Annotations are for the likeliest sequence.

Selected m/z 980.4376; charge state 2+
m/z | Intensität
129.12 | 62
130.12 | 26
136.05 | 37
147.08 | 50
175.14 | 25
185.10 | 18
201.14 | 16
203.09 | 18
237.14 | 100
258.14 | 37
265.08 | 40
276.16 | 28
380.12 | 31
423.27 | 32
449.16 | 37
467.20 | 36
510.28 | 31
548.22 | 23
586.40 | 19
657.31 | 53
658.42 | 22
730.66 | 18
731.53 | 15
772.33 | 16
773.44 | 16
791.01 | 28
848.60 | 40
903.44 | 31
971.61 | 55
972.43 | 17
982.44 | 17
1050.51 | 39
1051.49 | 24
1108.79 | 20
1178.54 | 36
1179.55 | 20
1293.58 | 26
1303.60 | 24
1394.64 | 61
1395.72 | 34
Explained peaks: 129.12: y1-H2O, 136.05: immonium Y, 147.08: y1, 237.14: a2, 258.14: y2-H2O, 265.08: b2, 276.16: y2, 380.12: b3, 423.27: y3, 449.16: b4-H2O, 467.20: b4, 510.28: y4, 548.22: b5-H2O, 657.31: y5, 658.42: y5 isotope, 772.33: y6, 791.01: y13²⁺, 848.60: y14²⁺, 903.44: y7, 971.61: precursor-H2O²⁺, 1050.51: y8, 1051.49: y8 isotope, 1178.54: y9, 1179.55: y9 isotope, 1293.58: y10, 1303.60: b11, 1394.64: y11, 1395.72: y11 isotope
Candidates: {"TYDSVTDKFMDFSFEK": "near certain, 99%"}
Formula: C89H126N18O30S | Monoisotopic mass: 1958.8608 Da | Share of listed intensity explained: 82% | Cleavages seen: 14 of 15 | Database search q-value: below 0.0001 | Source protein: Ubiquitin carboxyl-terminal hydrolase 34 (USP34, Q70CQ2) | Location: 2212-2227 | Species: Homo sapiens | Neutral mass: 1958.861 Da

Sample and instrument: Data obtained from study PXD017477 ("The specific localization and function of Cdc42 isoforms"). The sample was prepared from Homo sapiens. Sample conditions: strain: HEK; material: cell lysate; extract: GFP-Trap immunoprecipitation, on-bead trypsin/LysC digest; time: 2 days after transfection. Enzymatic digestion was performed using trypsin. Instrument: Orbitrap Fusion (fragmentation by HCD). Fragment m/z values are accurate only to about 0.5.